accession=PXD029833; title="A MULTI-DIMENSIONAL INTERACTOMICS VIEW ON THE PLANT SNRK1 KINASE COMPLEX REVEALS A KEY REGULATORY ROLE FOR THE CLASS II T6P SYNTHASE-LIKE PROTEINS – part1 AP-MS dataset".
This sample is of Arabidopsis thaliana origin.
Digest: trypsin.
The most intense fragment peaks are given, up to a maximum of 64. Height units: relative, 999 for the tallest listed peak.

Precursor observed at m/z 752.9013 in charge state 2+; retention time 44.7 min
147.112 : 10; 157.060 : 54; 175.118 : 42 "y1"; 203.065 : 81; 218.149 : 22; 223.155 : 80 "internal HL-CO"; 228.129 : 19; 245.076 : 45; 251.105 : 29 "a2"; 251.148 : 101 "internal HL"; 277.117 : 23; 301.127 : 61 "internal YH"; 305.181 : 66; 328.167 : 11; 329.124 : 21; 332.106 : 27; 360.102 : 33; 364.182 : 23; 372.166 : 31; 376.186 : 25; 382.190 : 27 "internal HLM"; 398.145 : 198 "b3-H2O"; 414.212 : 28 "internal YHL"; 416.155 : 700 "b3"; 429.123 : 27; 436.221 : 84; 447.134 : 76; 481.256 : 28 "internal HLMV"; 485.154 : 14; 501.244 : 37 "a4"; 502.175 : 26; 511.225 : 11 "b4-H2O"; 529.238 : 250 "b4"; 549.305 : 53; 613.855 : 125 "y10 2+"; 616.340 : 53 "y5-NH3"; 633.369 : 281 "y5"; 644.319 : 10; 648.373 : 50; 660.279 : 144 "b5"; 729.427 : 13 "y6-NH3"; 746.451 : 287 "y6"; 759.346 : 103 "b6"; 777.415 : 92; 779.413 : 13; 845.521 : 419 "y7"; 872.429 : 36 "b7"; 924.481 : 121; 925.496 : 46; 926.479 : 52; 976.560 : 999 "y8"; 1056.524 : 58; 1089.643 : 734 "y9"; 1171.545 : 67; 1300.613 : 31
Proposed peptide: DYHLMVLPTFLR - 99%
PTMs: none | Theoretical neutral mass: 1503.7908 Da | Precursor error: -1.8 ppm | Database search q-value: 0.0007 | Residues whose order the peaks leave open: D1-Y2, P8-L11